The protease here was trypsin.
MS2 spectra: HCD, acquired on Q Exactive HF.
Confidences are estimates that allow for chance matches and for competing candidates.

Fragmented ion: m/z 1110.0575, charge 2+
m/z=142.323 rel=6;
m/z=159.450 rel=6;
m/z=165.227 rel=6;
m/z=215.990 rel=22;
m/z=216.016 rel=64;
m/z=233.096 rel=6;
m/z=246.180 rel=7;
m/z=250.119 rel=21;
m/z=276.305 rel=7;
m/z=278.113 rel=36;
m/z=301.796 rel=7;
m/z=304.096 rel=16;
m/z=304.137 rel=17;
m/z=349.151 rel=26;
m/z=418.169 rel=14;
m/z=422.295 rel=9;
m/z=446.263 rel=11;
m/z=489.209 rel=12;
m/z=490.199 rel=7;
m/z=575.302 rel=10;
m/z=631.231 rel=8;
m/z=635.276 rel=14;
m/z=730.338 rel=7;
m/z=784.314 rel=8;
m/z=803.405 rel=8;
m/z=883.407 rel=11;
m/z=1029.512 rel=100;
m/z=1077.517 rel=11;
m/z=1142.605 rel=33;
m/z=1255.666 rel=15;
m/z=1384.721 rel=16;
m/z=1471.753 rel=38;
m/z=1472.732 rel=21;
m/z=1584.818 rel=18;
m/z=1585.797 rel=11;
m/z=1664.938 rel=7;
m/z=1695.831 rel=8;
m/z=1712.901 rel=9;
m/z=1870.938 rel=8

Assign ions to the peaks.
{"y2": 246.180, "y4": 446.263, "y5": 575.302, "y7": 803.405, "y9": 1029.512, "y10": 1142.605, "y11": 1255.666, "y12": 1384.721, "y13": 1471.753, "y14": 1584.818, "y15": 1712.901, "y17": 1870.938, "b2": 278.113, "b3": 349.151, "b6": 635.276, "b10": 1077.517, "b4-H2O": 418.169, "b5-H2O": 489.209, "b5-NH3": 490.199, "b7-H2O": 730.338, "a2": 250.119}

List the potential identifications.
NYASAQLSELLPEEVEAEVK
Confidence: 0.99

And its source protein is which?
Nucleolar protein 58 (NOP58, A0AAA9S0J8), residues 233 to 252.

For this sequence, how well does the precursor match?
A theoretical m/z of 1110.0575 puts the error at 0.0 ppm.